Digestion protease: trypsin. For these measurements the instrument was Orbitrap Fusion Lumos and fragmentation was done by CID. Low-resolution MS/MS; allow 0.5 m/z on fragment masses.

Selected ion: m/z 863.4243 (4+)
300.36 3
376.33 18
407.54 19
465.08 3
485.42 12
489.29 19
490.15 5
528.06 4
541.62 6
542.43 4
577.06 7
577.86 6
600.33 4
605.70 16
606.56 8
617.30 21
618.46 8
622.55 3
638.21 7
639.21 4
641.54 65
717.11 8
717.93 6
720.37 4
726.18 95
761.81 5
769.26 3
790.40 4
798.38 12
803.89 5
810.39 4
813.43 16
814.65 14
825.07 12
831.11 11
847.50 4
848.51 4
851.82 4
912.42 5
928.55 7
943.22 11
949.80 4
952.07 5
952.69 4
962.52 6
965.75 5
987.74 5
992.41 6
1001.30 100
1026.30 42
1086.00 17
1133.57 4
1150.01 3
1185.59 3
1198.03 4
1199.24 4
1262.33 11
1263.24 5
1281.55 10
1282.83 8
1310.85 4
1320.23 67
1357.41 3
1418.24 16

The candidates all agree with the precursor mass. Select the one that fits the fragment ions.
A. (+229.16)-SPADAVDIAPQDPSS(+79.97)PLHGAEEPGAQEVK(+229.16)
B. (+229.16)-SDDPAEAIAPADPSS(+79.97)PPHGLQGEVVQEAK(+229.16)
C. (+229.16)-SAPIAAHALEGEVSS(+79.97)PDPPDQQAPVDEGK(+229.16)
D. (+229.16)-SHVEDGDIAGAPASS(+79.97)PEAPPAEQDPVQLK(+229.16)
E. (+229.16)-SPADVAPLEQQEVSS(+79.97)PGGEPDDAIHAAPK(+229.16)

Answer: D

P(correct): 85%
Runners-up: (+229.16)-SHVEDGDIAGAPAS(+79.97)SPEAPPAEQDPVQLK(+229.16), 15%
Matched peaks, taking the likeliest candidate:
376.33 y1
407.54 y5(2+)
485.42 b7(2+)
489.29 y2
490.15 y2 M+1
600.33 y3-NH3
605.70 b10(2+)
617.30 y3
618.46 y3 M+1
641.54 b11(2+)
726.18 y11(2+)
813.43 y5
851.82 b16-H3PO4(2+)
928.55 y6
952.07 b18-H3PO4(2+)
1001.30 y16(2+) or b18(2+)
1086.00 y18(2+)
1133.57 b21(2+)
1185.59 y8
1198.03 b22(2+)
1262.33 b23(2+)
1281.55 b11